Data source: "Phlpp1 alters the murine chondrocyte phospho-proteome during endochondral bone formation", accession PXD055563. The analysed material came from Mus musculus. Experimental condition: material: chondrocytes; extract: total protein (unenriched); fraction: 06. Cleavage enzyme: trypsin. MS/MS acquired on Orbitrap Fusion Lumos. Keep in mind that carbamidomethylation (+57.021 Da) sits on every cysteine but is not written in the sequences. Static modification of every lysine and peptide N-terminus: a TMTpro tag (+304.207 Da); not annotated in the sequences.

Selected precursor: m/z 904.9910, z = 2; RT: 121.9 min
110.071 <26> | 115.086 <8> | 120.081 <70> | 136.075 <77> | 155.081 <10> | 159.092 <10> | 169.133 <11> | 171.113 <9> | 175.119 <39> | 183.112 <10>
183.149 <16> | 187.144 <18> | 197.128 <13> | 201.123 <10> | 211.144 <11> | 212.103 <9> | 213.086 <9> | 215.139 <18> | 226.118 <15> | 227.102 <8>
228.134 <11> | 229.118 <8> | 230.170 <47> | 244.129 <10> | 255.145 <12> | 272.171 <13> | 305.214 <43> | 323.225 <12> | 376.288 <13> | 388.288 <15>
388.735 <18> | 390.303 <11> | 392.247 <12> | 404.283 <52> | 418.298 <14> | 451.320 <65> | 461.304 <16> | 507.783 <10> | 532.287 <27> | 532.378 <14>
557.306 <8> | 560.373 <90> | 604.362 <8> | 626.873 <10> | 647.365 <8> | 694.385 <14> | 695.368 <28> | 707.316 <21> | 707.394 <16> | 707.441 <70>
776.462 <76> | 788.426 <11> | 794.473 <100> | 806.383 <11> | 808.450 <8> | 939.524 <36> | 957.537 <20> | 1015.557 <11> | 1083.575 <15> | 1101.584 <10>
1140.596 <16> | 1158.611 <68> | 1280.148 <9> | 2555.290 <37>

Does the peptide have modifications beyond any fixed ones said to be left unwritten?
No modifications to list.

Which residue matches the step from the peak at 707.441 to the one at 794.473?
Measured gap 87.032 versus residue mass 87.032: a match to serine (S).

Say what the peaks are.
b1 +V = 404.283 | b2 +G = 461.304 | b3 +V = 560.373 | b4 +F = 707.441 | b5 +S = 794.473 | b6 +Y = 957.537 | b8 +GS = 1101.584 | b9 +G = 1158.611 | b5-H2O = 776.462 | b6-H2O = 939.524 | b8-H2O = 1083.575 | b9-H2O = 1140.596 | a1 = 376.288 | a3 = 532.378 | int(GL) = 171.113 | int(TL-CO) = 187.144 | int(TL-H2O) = 197.128 | int(TL) = 215.139 | int(AAT-H2O) = 226.118 | int(AAT) = 244.129 | imm. F = 120.081 | imm. Y = 136.075 | tag ion = 305.214

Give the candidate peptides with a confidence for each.
1) VGVFSYGSGLAATLY (secure)

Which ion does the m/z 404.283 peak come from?
m/z 404.283: b1, the first residue (V), charge 1+.